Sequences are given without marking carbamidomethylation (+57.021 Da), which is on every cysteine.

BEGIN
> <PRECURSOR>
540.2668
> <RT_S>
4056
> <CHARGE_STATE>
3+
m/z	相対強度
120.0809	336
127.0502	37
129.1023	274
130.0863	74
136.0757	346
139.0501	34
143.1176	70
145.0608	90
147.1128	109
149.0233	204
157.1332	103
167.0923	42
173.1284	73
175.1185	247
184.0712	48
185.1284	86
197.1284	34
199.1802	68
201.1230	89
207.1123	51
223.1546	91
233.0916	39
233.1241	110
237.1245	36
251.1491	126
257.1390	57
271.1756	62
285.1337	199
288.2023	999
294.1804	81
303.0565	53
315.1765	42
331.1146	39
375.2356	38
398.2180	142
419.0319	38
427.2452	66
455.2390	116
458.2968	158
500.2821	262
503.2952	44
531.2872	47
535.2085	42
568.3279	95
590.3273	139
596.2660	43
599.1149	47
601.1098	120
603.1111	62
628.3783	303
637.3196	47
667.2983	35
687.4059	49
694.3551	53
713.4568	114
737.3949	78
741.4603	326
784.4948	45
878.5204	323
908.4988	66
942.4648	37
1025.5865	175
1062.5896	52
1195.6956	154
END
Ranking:
- SLHEEASQFSQSLR - very strong, 99%
PTMs: none; Matched intensity: 28%; Backbone bonds with an ion: 9 of 13; Species: Schistosoma mansoni; Stretches of unproven order: S1-L2, H3-E5, S7-Q8
Fragment matches: imm(F) 120.08 | a(2) 173.13 | y(1) 175.12 | b(2) 201.12 | y(2)-NH3 271.18 | y(2) 288.20 | y(3) 375.24 | y(4) 503.30 | y(5) 590.33 | b(5) 596.27 | b(6) 667.30 | y(6) 737.39

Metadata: Sample organism: Schistosoma mansoni. Recorded for this sample: material: male posterior third (back end); time: adult, 45 days after mouse infection; sex: male. Digestion of the proteins employed trypsin.